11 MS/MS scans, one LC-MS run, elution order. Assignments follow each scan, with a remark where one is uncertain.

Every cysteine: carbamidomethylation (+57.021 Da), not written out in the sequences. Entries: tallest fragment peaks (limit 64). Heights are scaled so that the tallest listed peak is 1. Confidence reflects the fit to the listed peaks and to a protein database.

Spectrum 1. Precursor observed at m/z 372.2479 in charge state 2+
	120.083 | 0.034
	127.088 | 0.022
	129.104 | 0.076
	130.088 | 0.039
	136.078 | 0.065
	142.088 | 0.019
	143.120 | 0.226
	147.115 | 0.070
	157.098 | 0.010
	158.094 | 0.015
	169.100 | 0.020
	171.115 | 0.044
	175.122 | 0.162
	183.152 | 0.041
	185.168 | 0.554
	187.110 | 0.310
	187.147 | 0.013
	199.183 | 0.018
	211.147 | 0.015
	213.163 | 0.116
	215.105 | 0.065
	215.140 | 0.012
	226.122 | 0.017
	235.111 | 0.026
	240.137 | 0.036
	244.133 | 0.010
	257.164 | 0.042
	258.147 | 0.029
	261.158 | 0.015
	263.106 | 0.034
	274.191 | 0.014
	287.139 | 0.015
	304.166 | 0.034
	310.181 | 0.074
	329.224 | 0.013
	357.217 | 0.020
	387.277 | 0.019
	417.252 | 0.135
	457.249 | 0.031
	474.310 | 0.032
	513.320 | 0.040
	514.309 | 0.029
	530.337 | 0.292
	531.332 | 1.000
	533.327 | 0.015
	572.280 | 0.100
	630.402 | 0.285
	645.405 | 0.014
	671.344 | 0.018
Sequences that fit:
1. IVGSLVR, near certain
Molecular formula: C33H62N10O9
Error: +14.9 ppm
Bond coverage: 6 of 6
Protein's organism: Brochothrix thermosphacta
Order taken from the database: none
Identified fragments: {"531.332": "y_5", "185.168": "a_2", "630.402": "y_6", "175.122": "y_1", "213.163": "b_2", "129.104": "internal VG-CO", "257.164": "y_2-NH3", "513.320": "y_5-H2O", "240.137": "internal GSL-H2O", "474.310": "y_4", "514.309": "y_5-NH3", "258.147": "internal GSL", "357.217": "b_4", "387.277": "y_3", "226.122": "internal VGS-H2O", "158.094": "y_1-NH3", "274.191": "y_2", "329.224": "a_4", "244.133": "internal VGS", "157.098": "internal VG"}

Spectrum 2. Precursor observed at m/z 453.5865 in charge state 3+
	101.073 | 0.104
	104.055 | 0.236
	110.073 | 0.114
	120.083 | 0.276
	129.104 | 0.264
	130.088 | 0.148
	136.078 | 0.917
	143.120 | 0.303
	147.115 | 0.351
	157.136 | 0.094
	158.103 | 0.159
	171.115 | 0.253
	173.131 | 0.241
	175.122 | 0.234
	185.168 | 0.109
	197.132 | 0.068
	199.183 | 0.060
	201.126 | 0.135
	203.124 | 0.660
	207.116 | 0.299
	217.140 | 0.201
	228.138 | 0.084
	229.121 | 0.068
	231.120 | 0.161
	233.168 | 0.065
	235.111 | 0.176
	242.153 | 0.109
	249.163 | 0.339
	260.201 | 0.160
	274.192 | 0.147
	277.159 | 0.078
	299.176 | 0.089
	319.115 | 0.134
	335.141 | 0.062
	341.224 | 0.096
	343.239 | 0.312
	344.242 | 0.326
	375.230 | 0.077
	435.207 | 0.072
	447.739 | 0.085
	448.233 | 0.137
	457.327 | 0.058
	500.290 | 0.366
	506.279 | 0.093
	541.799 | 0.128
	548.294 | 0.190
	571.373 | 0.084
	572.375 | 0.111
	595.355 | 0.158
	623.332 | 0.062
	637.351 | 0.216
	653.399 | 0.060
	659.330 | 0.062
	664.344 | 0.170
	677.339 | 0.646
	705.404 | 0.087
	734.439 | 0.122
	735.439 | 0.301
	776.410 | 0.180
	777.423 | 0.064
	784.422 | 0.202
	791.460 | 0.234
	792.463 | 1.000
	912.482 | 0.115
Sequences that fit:
1. IYAVQFHPEVR, near certain
Molecular formula: C64H95N17O16
Error: +17.2 ppm
Bond coverage: 9 of 10
Protein's organism: Brochothrix thermosphacta
Order taken from the database: P8-E9
Identified fragments: {"136.078": "immonium Y", "500.290": "y_4", "249.163": "a_2", "120.083": "immonium F", "175.122": "y_1", "637.351": "y_5", "784.422": "y_6", "274.192": "y_2", "448.233": "y_7-NH3^2", "541.799": "y_9^2", "912.482": "y_7", "110.073": "immonium H", "101.073": "immonium Q", "506.279": "y_8^2", "299.176": "internal AVQ", "447.739": "y_7-H2O^2", "277.159": "b_2", "623.332": "y_10^2"}

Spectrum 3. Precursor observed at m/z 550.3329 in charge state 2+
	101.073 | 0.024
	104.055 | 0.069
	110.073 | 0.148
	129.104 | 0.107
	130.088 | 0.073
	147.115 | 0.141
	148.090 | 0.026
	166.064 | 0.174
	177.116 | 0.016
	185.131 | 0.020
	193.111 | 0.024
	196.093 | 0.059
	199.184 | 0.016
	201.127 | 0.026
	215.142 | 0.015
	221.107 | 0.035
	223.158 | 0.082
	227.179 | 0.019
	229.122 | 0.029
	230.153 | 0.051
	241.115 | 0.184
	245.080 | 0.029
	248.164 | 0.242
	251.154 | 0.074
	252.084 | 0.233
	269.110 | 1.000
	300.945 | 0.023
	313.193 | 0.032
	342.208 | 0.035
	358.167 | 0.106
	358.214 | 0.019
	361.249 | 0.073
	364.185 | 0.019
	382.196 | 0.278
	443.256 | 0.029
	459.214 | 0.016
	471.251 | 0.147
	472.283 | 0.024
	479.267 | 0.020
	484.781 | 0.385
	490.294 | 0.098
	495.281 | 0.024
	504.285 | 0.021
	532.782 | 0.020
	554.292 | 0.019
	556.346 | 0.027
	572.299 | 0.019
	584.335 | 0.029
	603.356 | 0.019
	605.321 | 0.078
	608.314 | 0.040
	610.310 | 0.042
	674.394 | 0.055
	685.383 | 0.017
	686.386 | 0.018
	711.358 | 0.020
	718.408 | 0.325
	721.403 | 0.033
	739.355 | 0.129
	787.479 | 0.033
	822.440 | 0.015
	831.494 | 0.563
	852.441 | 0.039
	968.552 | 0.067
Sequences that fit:
1. IAQIAVSELR, very likely
Molecular formula: C48H86N14O15
Error: +10.5 ppm
Bond coverage: 5 of 9
Protein's organism: Brochothrix thermosphacta
Order taken from the database: I1-A2, S7-R10
Identified fragments: {"674.394": "y_6", "787.479": "y_7", "313.193": "b_3", "101.073": "immonium Q", "504.285": "y_4", "185.131": "b_2", "603.356": "y_5"}
Probable co-eluting peptide: MHILDEITK [z=2] - y_1 147.115, y_2 248.164, b_2 269.110, y_3 361.249, b_3 382.196, y_4 490.294, b_4 495.281, y_5 605.321, b_5 610.310, y_6 718.408, b_6 739.355, y_7 831.494, b_7 852.441, y_8 968.552

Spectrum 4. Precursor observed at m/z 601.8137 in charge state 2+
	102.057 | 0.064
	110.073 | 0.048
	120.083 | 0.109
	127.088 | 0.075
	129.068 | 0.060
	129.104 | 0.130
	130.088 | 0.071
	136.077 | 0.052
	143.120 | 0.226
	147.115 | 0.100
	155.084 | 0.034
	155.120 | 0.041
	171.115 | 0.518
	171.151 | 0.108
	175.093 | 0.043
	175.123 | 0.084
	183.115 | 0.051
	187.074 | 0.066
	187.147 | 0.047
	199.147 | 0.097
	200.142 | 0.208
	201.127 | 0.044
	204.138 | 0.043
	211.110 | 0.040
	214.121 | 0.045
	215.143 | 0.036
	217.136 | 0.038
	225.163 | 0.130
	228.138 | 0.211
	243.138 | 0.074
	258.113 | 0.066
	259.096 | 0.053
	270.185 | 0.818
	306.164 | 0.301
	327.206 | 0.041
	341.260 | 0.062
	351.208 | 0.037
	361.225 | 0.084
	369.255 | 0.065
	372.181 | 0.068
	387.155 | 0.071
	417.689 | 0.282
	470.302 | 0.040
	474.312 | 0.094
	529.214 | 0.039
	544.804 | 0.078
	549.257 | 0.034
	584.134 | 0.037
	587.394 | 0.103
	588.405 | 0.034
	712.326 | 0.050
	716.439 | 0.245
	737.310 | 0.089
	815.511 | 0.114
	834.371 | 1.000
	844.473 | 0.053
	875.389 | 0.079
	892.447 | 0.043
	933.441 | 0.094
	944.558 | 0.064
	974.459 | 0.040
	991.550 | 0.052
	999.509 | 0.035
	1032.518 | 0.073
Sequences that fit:
1. AVVVPGMGADMR, very likely
Molecular formula: C50H87N15O15S2
Error: +15.0 ppm
Bond coverage: 7 of 11
Order taken from the database: A1-V2, G6-M7, G8-D10
Identified fragments: {"834.371": "y_8", "270.185": "b_3", "171.115": "b_2", "306.164": "y_2", "417.689": "y_8^2", "143.120": "a_2", "171.151": "internal VV-CO", "199.147": "internal VV", "933.441": "y_9", "737.310": "y_7", "175.123": "y_1", "127.088": "internal PG-CO", "1032.518": "y_10", "187.074": "internal AD", "369.255": "b_4", "341.260": "a_4", "129.068": "internal GA", "529.214": "internal PGMGAD", "549.257": "y_5", "155.084": "internal PG"}

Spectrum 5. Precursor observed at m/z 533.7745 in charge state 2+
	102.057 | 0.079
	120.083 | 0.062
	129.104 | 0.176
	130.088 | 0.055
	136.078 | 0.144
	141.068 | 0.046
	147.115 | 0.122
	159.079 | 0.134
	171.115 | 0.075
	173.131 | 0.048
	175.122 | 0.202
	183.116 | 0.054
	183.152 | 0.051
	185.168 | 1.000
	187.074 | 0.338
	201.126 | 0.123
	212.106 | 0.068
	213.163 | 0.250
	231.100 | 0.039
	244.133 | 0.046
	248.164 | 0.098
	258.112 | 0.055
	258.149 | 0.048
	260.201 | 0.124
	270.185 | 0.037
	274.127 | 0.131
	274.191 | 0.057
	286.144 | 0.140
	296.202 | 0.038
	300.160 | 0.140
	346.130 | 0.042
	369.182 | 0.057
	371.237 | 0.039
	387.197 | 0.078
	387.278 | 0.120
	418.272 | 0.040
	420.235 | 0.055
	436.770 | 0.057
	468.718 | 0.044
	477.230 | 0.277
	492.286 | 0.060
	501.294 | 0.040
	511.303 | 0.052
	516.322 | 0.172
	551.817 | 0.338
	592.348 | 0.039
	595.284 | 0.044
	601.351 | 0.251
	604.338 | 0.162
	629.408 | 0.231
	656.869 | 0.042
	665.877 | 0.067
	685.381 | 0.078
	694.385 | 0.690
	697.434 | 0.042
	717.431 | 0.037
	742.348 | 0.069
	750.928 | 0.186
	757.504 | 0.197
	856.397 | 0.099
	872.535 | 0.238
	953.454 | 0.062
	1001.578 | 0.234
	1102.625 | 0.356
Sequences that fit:
1. LPNFSEMTK, very likely
Molecular formula: C47H75N11O15S
Error: +16.8 ppm
Bond coverage: 6 of 8
Order taken from the database: S5-M7
Identified fragments: {"477.230": "y_8^2", "129.104": "y_1-H2O", "147.115": "y_1", "856.397": "y_7", "248.164": "y_2", "102.057": "immonium E", "742.348": "y_6", "953.454": "y_8", "120.083": "immonium F", "130.088": "y_1-NH3", "183.152": "a_2", "595.284": "y_5", "468.718": "y_8-NH3^2"}
Probable co-eluting peptide: VLGEVTEDKLEIVR [z=3] - y_1 175.122, b_2 213.163, b_3 270.185, y_2 274.191, y_3 387.278, y_4 516.322, y_5 629.408, y_6 757.504, y_7 872.535, y_8 1001.578, y_9 1102.625

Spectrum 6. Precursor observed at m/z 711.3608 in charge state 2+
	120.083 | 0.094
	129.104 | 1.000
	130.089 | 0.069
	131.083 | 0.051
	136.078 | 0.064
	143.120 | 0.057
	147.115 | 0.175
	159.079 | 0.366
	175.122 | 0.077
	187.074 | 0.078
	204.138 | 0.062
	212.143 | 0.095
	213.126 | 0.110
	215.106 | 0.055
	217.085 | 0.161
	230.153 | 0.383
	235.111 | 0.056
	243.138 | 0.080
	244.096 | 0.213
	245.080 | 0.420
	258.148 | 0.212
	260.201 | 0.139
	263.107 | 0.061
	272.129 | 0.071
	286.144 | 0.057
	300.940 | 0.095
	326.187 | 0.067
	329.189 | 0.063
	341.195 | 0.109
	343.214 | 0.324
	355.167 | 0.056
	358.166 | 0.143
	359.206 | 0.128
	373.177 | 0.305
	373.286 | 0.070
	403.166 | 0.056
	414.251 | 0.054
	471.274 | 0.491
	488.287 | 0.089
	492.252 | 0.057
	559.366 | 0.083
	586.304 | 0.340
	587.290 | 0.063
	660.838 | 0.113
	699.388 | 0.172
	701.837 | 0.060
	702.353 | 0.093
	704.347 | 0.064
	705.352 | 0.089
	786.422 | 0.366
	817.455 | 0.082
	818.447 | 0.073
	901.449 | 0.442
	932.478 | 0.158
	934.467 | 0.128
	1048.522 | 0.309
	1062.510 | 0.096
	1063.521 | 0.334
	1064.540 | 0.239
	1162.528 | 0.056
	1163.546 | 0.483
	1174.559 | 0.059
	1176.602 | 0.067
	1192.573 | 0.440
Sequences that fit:
1. TKEMDEEWLLK, near certain
Molecular formula: C63H100N14O21S
Error: +11.4 ppm
Bond coverage: 9 of 10
Protein's organism: Brochothrix thermosphacta
Order taken from the database: none
Identified fragments: {"129.104": "y_1-H2O", "1192.573": "y_9", "230.153": "b_2", "1063.521": "y_8", "147.115": "y_1", "932.478": "y_7", "260.201": "y_2", "660.838": "y_10^2", "213.126": "b_2-NH3", "212.143": "b_2-H2O", "702.353": "precursor-H2O^2", "559.366": "y_4", "817.455": "y_6", "373.286": "y_3", "130.089": "y_1-NH3", "1174.559": "y_9-H2O", "1162.528": "b_9"}
Probable co-eluting peptide: TGVDFDSLDGAPAR [z=2] - b_2 159.079, y_1 175.122, b_3 258.148, y_3 343.214, b_4 373.177, y_4 414.251, y_5 471.274, y_6 586.304, y_7 699.388, y_8 786.422, y_9 901.449, y_10 1048.522, y_11 1163.546

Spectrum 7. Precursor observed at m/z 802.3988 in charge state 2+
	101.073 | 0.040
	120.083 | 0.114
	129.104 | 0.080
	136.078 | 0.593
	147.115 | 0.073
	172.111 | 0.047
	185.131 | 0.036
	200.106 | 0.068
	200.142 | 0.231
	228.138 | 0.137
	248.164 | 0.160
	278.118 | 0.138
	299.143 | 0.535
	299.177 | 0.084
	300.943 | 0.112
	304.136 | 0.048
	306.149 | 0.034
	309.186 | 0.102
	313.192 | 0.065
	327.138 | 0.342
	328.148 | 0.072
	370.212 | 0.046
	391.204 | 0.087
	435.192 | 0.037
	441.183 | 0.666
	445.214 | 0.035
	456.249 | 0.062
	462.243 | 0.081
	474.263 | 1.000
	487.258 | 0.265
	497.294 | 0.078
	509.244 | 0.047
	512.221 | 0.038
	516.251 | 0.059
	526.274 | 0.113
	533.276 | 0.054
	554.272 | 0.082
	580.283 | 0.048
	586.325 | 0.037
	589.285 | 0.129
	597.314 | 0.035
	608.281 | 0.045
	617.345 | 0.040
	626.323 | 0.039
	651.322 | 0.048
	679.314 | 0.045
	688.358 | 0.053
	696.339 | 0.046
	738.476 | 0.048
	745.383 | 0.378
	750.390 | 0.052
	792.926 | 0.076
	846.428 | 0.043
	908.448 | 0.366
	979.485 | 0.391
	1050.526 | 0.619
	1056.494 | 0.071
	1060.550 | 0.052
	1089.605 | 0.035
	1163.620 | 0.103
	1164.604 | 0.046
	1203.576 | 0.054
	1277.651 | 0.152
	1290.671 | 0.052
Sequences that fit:
1. YYNIAAYGVDPETK, near certain
Molecular formula: C74H106N16O24
Error: +16.5 ppm
Bond coverage: 11 of 13
Protein's organism: Brochothrix thermosphacta
Order taken from the database: P11-E12
Identified fragments: {"474.263": "y_4", "441.183": "b_3", "1050.526": "y_10", "136.078": "immonium Y", "299.143": "a_2", "979.485": "y_9", "745.383": "y_7", "908.448": "y_8", "327.138": "b_2", "200.142": "internal NI-CO", "248.164": "y_2", "1277.651": "y_12", "278.118": "internal YN", "228.138": "internal NI", "589.285": "y_5", "526.274": "a_4", "1163.620": "y_11", "391.204": "internal YNI", "299.177": "internal NIA", "554.272": "b_4", "462.243": "internal YNIA", "129.104": "y_1-H2O", "147.115": "y_1", "456.249": "y_4-H2O", "688.358": "y_6", "696.339": "b_6", "370.212": "internal NIAA", "608.281": "b_5-NH3", "679.314": "b_6-NH3", "435.192": "internal YGVD", "185.131": "internal IA", "306.149": "internal AAY"}

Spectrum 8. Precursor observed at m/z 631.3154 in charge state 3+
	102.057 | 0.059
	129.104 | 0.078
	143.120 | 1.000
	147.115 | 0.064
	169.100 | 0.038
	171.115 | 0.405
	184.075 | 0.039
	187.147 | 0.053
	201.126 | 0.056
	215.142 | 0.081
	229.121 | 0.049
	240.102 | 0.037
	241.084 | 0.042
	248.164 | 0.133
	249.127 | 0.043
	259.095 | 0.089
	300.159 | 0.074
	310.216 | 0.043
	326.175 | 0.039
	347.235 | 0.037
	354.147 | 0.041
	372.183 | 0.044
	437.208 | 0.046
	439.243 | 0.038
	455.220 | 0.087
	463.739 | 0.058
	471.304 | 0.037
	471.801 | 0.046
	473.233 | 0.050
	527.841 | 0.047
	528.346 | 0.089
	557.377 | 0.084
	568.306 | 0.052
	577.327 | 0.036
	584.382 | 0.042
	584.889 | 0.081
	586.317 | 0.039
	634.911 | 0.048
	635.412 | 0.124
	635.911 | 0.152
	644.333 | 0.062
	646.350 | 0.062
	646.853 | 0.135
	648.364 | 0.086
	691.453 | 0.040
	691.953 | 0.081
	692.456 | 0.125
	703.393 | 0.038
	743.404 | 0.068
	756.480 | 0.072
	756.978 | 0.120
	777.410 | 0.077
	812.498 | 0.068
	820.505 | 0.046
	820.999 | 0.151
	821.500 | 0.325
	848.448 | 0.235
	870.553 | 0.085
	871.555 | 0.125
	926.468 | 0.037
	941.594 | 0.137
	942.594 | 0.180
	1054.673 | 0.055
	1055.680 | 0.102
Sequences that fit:
1. EFAMATALNGM(ox)SLHGGLR, long shot
2. EFAM(ox)ATALNGMSLHGGLR, long shot
Identified fragments (best match): {"102.057": "a_1", "249.127": "a_2", "926.468": "y_9-NH3"}

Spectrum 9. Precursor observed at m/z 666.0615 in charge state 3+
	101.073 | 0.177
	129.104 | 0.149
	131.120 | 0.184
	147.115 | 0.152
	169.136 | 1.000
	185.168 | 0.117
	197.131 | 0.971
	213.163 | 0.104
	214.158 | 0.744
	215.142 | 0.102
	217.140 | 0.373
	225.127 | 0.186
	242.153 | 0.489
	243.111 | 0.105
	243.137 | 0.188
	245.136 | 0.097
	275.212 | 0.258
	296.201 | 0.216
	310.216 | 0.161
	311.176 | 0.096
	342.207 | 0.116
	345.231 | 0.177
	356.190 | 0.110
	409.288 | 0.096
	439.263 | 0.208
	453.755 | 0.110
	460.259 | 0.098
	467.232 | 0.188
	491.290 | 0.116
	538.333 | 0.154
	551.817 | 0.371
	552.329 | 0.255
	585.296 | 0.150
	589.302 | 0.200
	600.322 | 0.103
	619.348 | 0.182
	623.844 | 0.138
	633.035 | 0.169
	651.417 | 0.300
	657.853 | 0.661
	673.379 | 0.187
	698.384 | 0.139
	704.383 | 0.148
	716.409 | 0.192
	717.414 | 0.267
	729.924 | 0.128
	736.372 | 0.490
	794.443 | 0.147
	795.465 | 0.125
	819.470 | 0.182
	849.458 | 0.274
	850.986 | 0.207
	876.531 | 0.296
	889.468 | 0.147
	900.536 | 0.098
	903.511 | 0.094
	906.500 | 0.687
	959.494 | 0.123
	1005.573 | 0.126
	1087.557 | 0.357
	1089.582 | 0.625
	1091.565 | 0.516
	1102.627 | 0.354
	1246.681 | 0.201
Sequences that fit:
1. VPVIEIVGSPVSTVQTDKK, near certain
Molecular formula: C89H154N22O29
Error: +18.7 ppm
Bond coverage: 15 of 18
Order taken from the database: G8-S9, T13-V14, T16-D17
Identified fragments: {"169.136": "a_2", "197.131": "b_2", "906.500": "y_8", "551.817": "y_10^2", "1102.627": "y_10", "651.417": "b_6", "876.531": "b_9-H2O", "275.212": "y_2", "296.201": "b_3", "439.263": "internal PVIE", "850.986": "y_16^2", "1246.681": "y_12", "243.137": "internal IE", "673.379": "y_13^2", "225.127": "internal IE-H2O", "819.470": "y_7", "619.348": "y_5", "101.073": "immonium Q", "633.035": "y_18^3", "310.216": "internal PVI", "538.333": "b_5", "147.115": "y_1", "129.104": "y_1-H2O", "794.443": "y_15^2", "889.468": "y_8-NH3", "623.844": "y_12^2", "729.924": "y_14^2", "1005.573": "y_9", "185.168": "internal VI-CO", "342.207": "internal VIE", "491.290": "y_4", "453.755": "y_8^2", "213.163": "internal VI", "215.142": "internal IE-CO", "409.288": "b_4"}
Probable co-eluting peptide: LMGANFISTYSK [z=2] - b_2 245.136, y_5 585.296, y_6 698.384, y_8 959.494, y_10 1087.557

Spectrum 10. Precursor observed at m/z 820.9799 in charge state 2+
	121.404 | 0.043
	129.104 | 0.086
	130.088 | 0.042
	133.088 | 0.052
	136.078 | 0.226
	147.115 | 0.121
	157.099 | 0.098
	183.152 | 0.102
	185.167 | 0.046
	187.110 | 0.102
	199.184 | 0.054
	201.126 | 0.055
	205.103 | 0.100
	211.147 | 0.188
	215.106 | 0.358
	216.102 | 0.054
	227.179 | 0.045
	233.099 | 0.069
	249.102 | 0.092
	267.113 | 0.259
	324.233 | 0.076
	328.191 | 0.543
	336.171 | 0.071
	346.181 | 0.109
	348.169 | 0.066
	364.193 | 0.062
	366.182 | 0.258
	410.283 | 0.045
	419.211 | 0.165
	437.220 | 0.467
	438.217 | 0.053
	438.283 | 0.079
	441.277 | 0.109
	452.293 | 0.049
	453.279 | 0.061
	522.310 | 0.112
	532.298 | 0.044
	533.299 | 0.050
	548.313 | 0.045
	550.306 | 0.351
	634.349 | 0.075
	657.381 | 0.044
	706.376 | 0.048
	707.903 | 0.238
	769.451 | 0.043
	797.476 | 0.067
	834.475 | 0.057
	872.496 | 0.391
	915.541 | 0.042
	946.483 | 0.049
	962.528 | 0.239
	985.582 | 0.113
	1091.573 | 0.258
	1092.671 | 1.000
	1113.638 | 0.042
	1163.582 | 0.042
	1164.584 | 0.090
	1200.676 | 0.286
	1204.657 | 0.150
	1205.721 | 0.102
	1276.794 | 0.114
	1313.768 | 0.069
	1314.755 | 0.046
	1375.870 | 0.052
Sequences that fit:
1. DVLISQLPNLSDAKK, near certain
Molecular formula: C72H125N19O24
Error: +18.7 ppm
Bond coverage: 8 of 14
Protein's organism: Brochothrix thermosphacta
Order taken from the database: D1-V2, P8-L10, S11-K14
Identified fragments: {"328.191": "b_3", "872.496": "y_8", "215.106": "b_2", "1200.676": "y_11", "147.115": "y_1", "985.582": "y_9", "441.277": "b_4", "187.110": "a_2", "129.104": "y_1-H2O", "1313.768": "y_12", "548.313": "y_5", "657.381": "y_12^2", "769.451": "b_7", "1113.638": "y_10", "130.088": "y_1-NH3"}
Probable co-eluting peptide: VGAPLIEGATVTGTVEK [z=2] - b_2 157.099, y_5 533.299, y_6 634.349, y_10 962.528, y_11 1091.573, y_12 1204.657

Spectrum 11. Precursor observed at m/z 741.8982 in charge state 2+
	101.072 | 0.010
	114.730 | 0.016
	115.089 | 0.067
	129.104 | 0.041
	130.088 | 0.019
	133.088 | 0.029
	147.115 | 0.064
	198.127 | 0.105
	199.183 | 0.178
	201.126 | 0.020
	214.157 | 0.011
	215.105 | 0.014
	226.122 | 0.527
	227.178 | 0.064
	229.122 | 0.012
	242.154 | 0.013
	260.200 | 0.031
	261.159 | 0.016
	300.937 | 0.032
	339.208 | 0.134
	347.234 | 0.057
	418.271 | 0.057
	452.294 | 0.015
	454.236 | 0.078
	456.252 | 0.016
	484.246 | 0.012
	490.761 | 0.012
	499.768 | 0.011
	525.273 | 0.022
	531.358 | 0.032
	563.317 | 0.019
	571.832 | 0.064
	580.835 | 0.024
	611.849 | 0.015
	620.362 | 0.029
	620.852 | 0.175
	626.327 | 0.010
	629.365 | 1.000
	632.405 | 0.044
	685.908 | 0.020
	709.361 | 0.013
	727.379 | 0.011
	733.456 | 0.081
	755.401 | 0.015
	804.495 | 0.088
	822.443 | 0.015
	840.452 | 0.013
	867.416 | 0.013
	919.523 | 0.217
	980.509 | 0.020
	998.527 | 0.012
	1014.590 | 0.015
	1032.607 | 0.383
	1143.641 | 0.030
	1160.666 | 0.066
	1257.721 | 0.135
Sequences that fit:
1. DIEHMLQLEINK, very likely
Molecular formula: C64H107N17O21S
Error: +18.2 ppm
Bond coverage: 6 of 11
Protein's organism: Brochothrix thermosphacta
Order taken from the database: D1-I2, H4-Q7, E9-I10
Identified fragments: {"147.115": "y_1", "129.104": "y_1-H2O", "980.509": "b_8", "201.126": "a_2", "130.088": "y_1-NH3", "563.317": "y_9^2", "261.159": "y_2", "867.416": "b_7", "229.122": "b_2", "101.072": "immonium Q"}
Probable co-eluting peptide: LLPQLDATTIASIK [z=2] - b_2 227.178, y_2 260.200, y_3 347.234, y_4 418.271, b_4 452.294, y_5 531.358, y_6 632.405, y_7 733.456, y_8 804.495, y_9 919.523, y_10 1032.607, y_11 1160.666, y_12 1257.721

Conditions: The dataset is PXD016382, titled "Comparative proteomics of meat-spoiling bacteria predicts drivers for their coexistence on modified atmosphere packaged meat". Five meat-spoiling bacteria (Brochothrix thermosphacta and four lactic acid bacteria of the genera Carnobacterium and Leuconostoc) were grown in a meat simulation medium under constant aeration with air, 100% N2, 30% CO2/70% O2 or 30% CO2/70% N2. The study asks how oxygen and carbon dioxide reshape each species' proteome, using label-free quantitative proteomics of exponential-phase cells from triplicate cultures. Sample conditions: material: bacterial cells; medium: meat simulation medium; time: exponential growth phase. Proteins were cut into peptides with trypsin. Fragmentation by HCD; spectra measured on Q Exactive HF-X.